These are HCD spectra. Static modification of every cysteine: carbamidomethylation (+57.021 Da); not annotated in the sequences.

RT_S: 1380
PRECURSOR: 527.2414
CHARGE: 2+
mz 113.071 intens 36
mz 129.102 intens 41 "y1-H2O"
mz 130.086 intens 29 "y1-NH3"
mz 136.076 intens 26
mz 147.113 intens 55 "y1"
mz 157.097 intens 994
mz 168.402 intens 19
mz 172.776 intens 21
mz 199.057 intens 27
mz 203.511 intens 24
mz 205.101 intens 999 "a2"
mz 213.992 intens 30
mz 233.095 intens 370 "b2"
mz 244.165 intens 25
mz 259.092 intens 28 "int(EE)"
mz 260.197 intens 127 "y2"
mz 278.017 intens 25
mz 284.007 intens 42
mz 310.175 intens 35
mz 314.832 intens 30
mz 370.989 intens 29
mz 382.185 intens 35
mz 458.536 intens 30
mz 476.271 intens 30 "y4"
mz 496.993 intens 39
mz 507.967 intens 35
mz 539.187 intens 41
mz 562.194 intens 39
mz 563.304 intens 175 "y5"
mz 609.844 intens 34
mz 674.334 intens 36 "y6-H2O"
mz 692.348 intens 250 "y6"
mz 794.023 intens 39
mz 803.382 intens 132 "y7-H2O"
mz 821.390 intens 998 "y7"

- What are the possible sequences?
  * TMEESSEIK (0.99)

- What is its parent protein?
  Urea transporter 2 (SLC14A2, Q15849), residues 523 to 531.

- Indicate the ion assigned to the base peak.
  mz=205.101; ion=a2; description=the first 2 residues (TM), charge 1+, minus CO

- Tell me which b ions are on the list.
  b2.

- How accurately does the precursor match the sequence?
  The theoretical m/z is 527.2421, which gives an error of -1.3 ppm.